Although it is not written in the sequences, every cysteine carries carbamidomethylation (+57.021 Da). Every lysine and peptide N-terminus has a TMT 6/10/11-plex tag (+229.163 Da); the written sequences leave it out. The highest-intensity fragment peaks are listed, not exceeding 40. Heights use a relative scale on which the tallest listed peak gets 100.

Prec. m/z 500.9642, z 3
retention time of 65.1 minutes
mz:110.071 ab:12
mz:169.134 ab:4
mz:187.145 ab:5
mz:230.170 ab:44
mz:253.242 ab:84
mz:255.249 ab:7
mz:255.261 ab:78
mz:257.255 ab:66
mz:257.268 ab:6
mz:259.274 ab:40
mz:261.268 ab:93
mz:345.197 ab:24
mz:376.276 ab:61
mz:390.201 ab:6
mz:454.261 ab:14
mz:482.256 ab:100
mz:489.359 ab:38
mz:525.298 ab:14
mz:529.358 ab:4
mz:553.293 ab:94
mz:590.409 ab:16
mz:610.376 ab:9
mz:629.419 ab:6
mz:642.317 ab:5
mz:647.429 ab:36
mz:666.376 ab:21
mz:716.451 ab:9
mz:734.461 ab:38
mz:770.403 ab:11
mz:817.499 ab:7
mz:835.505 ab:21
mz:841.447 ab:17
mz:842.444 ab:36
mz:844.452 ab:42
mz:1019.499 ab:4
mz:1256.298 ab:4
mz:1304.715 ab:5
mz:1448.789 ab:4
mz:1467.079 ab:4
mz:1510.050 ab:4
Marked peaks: 376.28 (y(1)); 489.36 (y(2)); 590.41 (y(3)); 647.43 (y(4)); 734.46 (y(5)); 835.51 (y(6)); 345.20 (b(1)); 482.26 (b(2)); 553.29 (b(3)); 666.38 (b(4)); 629.42 (y(4)-H2O); 716.45 (y(5)-H2O); 817.50 (y(6)-H2O); 454.26 (a(2)); 525.30 (a(3)); 110.07 (imm(H)); 230.17 (whole tag)
Match: DHALTSGTIK (0.99)
PTMs: only the fixed ones; Chemical formula: C60[13C]8H115N15[15N]2O20; Mass error: -0.4 ppm; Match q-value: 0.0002; From protein: Elongin-C (MGAL_10B049730, A0A8B6HJS6); Protein positions: 40-49

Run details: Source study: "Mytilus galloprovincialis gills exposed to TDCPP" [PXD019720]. Organism(s): Mytilus galloprovincialis. Experimental condition: run type: fraction series; material: gills; mixed conditions: control, solvent control (acetone) and TDCPP 10 µg/L at 7 and 28 days; extract: high pH reversed-phase peptide fraction; fraction: fraction 7. Proteolysis was carried out with trypsin. The peptides were measured on LTQ Orbitrap Elite.